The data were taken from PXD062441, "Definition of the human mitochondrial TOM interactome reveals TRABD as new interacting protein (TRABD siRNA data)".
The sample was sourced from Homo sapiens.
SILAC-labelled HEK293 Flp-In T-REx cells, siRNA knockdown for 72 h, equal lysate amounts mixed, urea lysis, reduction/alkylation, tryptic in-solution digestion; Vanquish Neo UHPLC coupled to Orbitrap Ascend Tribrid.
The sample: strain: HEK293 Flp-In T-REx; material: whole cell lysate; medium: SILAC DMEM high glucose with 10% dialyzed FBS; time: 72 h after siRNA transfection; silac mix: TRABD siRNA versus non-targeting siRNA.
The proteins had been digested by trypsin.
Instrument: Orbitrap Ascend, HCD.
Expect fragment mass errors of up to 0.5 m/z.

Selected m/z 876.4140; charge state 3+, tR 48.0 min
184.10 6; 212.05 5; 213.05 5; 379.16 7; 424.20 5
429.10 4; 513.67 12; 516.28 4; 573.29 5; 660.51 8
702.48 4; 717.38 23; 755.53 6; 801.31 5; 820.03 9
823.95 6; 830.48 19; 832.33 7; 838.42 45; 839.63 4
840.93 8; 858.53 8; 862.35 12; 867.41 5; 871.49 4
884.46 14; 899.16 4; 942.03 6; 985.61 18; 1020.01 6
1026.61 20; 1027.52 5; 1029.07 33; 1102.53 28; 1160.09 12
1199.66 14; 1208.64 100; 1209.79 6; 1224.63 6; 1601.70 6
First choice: [Carbamidomethyl]-GPPDFSSDEEREPTPVLGSGAAAAGR
Confidence in the match: favoured
Observed mass: 2626.220 Da
Assigned peaks: 516.28 = y6, 573.29 = y7, 660.51 = y8, 717.38 = y9, 830.48 = y10, 1026.61 = y12, 513.67 = y12++, 1224.63 = y14, 755.53 = y16++, 820.03 = y17++, 884.46 = y18++, 942.03 = y19++, 985.61 = y20++, 1029.07 = y21++, 1102.53 = y22++, 1160.09 = y23++, 1208.64 = y24++, 838.42 = y25+++, 212.05 = b2, 424.20 = b4, 702.48 = b12++, 1601.70 = b14, 801.31 = b14++, 1199.66 = y24-H2O++, 840.93 = b15-H2O++, 184.10 = a2, 832.33 = a8, 1027.52 = y12 M+1